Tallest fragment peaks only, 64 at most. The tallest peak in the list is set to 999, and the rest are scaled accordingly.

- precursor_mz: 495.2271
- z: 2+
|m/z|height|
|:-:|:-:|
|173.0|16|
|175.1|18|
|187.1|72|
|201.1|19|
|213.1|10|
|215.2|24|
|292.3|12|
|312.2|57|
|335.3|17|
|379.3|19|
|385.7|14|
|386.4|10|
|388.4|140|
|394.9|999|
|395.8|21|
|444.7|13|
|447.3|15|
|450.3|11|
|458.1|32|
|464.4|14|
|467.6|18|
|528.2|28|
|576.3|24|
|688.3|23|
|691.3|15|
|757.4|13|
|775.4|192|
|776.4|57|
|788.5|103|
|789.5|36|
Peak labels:
| m/z | ion |
|---|---|
| 312.2 | y2 +HR |
| 528.2 | y4 +TD |
| 688.3 | y5 +C[Carbamidomethyl] |
| 775.4 | y6 +S |
| 388.4 | y6²⁺ |
| 215.2 | b2 +TI |
| 187.1 | a2 |
| 776.4 | y6 M+1 |
Match: TISC[Carbamidomethyl]TDHR (99%)
Modified residues: carbamidomethylation on C4
Elemental formula: C38H64N14O15S
Calculated monoisotopic mass: 988.4396 Da
Error: +0.0 ppm
Cleavages seen: 4 of 7
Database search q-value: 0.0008
Protein match: CUB domain-containing protein 1 (CDCP1, Q9H5V8)
Protein positions: 414-421
Organism: Homo sapiens
Neutral mass: 988.440 Da

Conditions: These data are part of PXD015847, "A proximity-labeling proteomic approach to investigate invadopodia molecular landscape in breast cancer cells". This one is from Homo sapiens. BioID proximity biotinylation was used to map the in-cell neighbours of the invadopodia protein Tks5 in MDA-MB-231 breast cancer cells seeded on gelatin. Biotinylated proteins captured from cells expressing full-length Tks5-BirA*, PX-domain-deleted Tks5-BirA* (short form, not localized to invadopodia) or BirA* alone were compared by label-free quantification, with biological duplicates each injected three times. The sample: strain: MDA-MB-231; material: cells; extract: avidin pulldown of biotinylated proteins. Cleaved with trypsin. The experiment used LTQ Orbitrap Velos as its mass spectrometer. Fragment masses are of low resolution, good to about 0.5 m/z.